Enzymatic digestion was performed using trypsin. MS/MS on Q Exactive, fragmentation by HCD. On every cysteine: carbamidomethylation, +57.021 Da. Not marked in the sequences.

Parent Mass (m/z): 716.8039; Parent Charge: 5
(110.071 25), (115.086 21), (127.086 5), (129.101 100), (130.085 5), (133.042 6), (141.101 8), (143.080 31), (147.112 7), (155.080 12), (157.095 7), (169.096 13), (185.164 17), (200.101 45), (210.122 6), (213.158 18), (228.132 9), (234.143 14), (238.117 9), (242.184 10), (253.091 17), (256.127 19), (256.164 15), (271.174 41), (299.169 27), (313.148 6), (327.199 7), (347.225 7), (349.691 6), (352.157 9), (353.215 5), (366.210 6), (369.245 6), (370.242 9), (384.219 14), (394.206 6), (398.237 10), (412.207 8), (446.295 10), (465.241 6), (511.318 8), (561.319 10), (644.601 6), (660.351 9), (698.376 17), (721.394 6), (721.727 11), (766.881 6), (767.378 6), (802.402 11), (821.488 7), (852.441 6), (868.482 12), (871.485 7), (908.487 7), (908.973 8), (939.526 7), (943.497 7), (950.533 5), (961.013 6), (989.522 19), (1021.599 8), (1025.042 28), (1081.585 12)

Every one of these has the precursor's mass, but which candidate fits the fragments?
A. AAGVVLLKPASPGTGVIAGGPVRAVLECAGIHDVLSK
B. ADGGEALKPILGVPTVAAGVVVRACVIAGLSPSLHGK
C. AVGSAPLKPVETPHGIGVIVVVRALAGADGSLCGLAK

Best fit: A
b and y ions matched in the spectrum: 20 for A, 2 for B and 4 for C.

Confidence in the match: 0.99
Annotation: Imm-H (110.071), a2 (115.086), PG-28 internal (127.086), y1-18 (129.101), y1-17 (130.085), Imm-C(cam) (133.042), PA-28 internal (141.101), b2 (143.080), y1 (147.112), PG internal (155.080), GV internal (157.095), PA internal (169.096), VL-28 internal (185.164), b3 (200.101), VL internal (213.158), AGV internal (228.132), y2 (234.143), PAS-18 internal (238.117), LK internal (242.184), HD internal (253.091), PAS internal (256.127), GVV internal (256.164), a4 (271.174), b4 (299.169), ASPG internal (313.148), AGVV internal (327.199), y3 (347.225), y6(2+) (349.691), HDV internal (352.157), GVVL internal (369.245), a5 (370.242), KPAS internal (384.219), b5 (398.237), y4 (446.295), IHDV internal (465.241), b6 (511.318), y5 (561.319), y6 (698.376), y21(3+) (721.394), y21(3+)+i (721.727), b19-18(2+) (821.488), y8 (868.482), y9 (939.526), y29(3+) (943.497), y18(2+) (961.013), y19(2+) (989.522), y20(2+) (1025.042), y21(2+) (1081.585)